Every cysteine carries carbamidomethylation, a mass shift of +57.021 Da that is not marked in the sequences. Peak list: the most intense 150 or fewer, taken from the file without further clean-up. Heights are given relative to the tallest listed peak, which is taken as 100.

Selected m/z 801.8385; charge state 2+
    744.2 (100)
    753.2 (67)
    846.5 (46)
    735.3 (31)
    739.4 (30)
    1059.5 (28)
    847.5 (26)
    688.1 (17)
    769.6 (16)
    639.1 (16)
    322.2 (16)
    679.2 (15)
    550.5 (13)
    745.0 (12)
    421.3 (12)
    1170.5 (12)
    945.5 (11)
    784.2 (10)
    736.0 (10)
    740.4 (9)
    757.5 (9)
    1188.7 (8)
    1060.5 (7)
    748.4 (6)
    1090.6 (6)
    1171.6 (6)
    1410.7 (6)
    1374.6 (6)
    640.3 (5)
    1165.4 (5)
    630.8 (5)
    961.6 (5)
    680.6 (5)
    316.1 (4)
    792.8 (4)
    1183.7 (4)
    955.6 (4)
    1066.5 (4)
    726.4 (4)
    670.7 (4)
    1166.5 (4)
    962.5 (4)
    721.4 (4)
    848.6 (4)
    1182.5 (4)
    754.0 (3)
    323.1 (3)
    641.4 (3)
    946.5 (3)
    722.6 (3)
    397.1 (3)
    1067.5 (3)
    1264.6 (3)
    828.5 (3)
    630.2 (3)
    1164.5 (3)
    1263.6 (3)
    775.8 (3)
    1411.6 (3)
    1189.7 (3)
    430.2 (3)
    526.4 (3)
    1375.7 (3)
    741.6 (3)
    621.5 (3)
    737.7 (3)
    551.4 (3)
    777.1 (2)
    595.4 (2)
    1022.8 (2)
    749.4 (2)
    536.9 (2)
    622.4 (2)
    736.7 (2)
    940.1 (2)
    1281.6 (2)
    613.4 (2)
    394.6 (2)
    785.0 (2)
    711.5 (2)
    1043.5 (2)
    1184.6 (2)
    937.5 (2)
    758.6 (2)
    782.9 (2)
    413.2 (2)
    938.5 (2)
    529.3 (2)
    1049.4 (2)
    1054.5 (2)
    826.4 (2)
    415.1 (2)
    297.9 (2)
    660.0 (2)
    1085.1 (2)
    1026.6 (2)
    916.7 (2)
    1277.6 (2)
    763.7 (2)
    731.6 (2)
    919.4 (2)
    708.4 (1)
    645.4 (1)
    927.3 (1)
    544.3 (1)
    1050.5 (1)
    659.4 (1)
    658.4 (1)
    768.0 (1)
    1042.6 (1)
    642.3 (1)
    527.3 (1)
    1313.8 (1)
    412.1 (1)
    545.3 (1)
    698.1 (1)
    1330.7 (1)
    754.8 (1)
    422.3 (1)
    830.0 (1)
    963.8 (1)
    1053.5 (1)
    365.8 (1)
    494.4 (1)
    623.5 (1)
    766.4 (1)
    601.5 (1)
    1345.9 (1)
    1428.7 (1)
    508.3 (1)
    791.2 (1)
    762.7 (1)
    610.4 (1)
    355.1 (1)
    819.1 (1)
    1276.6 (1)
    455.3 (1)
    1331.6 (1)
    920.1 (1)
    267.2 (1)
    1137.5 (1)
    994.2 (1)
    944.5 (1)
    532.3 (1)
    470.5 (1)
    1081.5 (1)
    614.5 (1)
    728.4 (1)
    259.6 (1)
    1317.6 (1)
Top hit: EVGEENVS(+79.97)EEVFR (confidence 99%)
Elemental formula: C64H100N17O29P | Monoisotopic mass: 1601.6610 Da | Bonds covered: 8 of 12 | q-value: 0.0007 | Taxon: Mus musculus | Precursor neutral mass: 1601.662 Da | Residues whose order the peaks leave open: E1-V2, G3-E4, S8-E9, F12-R13
Peaks accounted for: 322.2 [y2] | 397.1 [b4-H2O] | 421.3 [y3] | 422.3 [y3 isotope] | 526.4 [b5-H2O] | 550.5 [y4] | 551.4 [y4 isotope] | 639.1 [y11-H3PO4++] | 679.2 [y5 or y11-H2O++] | 688.1 [y11++] | 739.4 [b7-H2O] | 748.4 [y6-H3PO4] | 749.4 [y6-H3PO4 isotope] | 753.2 [p-H3PO4++] | 757.5 [b7] | 758.6 [b7 isotope] | 828.5 [y6-H2O] | 846.5 [y6] | 945.5 [y7] | 946.5 [y7 isotope] | 955.6 [b9-H3PO4] | 961.6 [y8-H3PO4] | 1059.5 [y8] | 1060.5 [y8 isotope] | 1090.6 [y9-H3PO4] | 1164.5 [b10-H2O] | 1165.4 [b10-NH3] | 1166.5 [b10-NH3 isotope] | 1170.5 [y9-H2O] | 1182.5 [b10] | 1183.7 [b11-H3PO4] | 1184.6 [b11-H3PO4 isotope] | 1188.7 [y9] | 1189.7 [y9 isotope] | 1263.6 [b11-H2O] | 1264.6 [b11-NH3] | 1281.6 [b11] | 1330.7 [b12-H3PO4] | 1331.6 [b12-H3PO4 isotope] | 1374.6 [y11] | 1410.7 [b12-H2O]

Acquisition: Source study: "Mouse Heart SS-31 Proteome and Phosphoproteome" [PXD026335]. Sample: Mus musculus. Sample details: material: heart; extract: phosphopeptide enrichment (Fe-IMAC); method: LTQ Orbitrap Velos, CID ion trap MS/MS. Proteins were proteolysed with trypsin. Peptide fragmentation: CID. Fragment tolerance: 0.5 m/z.